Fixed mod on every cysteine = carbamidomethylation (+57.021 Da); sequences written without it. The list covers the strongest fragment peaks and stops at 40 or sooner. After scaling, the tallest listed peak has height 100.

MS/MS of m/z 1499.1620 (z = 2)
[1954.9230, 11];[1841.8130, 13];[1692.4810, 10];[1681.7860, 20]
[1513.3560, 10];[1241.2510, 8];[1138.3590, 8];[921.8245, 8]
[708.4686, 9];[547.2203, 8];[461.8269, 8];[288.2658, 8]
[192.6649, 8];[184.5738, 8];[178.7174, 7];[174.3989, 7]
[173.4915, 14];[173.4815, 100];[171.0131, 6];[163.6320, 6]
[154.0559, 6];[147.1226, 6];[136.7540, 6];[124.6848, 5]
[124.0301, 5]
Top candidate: ESSNFDSIYICPSTFACAQLATGAACR - 60%
Fragment matches: 547.2203 b5-H2O, 1681.7860 y16, 1841.8130 y17, 1954.9230 y18

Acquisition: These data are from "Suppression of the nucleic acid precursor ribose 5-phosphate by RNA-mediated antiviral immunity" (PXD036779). Biological source: Homo sapiens. Recorded for this sample: strain: HEK293 (PKR suppressed); material: cells; time: 48 h after transfection; extract: GFP-Trap pull-down, tryptic digest. Cleavage enzyme: trypsin. Run on Orbitrap Fusion.